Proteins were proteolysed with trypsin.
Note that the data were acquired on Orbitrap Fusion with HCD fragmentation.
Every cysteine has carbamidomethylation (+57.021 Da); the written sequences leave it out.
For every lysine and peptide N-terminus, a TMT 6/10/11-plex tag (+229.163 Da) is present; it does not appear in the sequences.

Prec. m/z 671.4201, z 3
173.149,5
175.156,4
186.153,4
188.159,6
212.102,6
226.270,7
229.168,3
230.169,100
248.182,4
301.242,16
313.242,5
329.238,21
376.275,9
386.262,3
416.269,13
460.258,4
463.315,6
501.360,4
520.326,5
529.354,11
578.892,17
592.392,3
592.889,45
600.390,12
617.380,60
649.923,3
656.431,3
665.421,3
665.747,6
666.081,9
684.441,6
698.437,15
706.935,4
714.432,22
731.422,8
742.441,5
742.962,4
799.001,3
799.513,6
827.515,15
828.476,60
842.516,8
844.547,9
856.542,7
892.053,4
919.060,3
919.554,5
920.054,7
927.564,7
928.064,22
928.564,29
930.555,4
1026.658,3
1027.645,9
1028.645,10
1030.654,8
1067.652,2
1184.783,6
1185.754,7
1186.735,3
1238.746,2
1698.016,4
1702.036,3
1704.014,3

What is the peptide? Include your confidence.
VSLANLKPNPGSK
Assignment confidence: 0.99

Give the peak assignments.
376.275: y1 | 520.326: y3 | 617.380: y4 | 731.422: y5 | 828.476: y6 | 706.935: y9++ | 742.441: y10++ | 799.001: y11++ | 842.516: y12++ | 329.238: b1 | 416.269: b2 | 529.354: b3 | 600.390: b4 | 714.432: b5 | 827.515: b6 | 1184.783: b7 | 592.889: b7++ | 698.437: b9++ | 301.242: a1 | 501.360: a3 | 665.421: precursor-H2O+++ | 665.747: precursor-NH3+++ | 212.102: int. PN | 656.431: int. ANLK | 230.169: intact tag | 666.081: precursor-NH3+++ isotope

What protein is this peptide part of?
Large ribosomal subunit protein uL15m (MRPL15, Q9P015), residues 22 to 34.

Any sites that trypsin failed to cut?
The peptide contains none.

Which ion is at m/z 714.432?
At m/z 714.432: b5, corresponding to the first 5 residues (VSLAN), charge 1+.